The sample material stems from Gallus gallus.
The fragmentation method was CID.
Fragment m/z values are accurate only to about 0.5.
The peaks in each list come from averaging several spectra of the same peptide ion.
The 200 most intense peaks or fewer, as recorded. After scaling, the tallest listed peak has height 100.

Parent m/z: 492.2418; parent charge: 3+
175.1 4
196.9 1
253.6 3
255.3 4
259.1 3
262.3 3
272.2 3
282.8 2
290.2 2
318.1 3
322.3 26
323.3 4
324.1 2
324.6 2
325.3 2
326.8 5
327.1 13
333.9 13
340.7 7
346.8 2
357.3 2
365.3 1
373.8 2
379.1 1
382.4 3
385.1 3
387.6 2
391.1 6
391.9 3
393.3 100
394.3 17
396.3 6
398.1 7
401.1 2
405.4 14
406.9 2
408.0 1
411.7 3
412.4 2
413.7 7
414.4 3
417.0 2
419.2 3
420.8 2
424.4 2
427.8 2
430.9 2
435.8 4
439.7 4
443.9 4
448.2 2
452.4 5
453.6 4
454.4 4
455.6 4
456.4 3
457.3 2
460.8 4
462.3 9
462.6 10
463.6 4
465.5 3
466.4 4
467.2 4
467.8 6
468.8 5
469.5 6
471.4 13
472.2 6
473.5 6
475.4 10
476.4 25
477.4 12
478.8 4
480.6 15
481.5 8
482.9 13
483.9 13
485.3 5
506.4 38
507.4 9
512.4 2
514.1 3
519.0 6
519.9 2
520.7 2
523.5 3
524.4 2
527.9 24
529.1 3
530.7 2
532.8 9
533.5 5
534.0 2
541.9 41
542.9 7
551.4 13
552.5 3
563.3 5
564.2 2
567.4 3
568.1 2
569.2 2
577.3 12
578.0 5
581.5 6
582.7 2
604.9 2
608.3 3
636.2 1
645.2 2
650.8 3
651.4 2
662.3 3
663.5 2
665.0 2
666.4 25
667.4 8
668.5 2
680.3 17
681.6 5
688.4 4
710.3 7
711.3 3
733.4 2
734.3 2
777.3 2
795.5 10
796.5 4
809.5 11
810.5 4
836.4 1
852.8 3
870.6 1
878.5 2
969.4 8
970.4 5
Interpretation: VSHQVEEC[Carbamidomethyl]IAFR [0.99]
Modified residues: carbamidomethylation on C8
Order not fixed by the main ion series: V1-Q4, F11-R12
Identified fragments: 393.3 y3 | 541.9 b9²⁺ | 506.4 y4 | 322.3 y2 | 476.4 b8-H2O²⁺ | 666.4 y5 | 394.3 y3+i | 405.4 b7²⁺ | 551.4 b5 | 333.9 y5²⁺ | 577.3 b10²⁺ | 809.5 b7 | 795.5 y6 | 507.4 y4+i | 532.8 b9-H2O²⁺ | 969.4 b8 | 667.4 y5+i | 452.4 b4 | 970.4 b8+i | 796.5 y6+i | 810.5 b7+i | 552.5 b5+i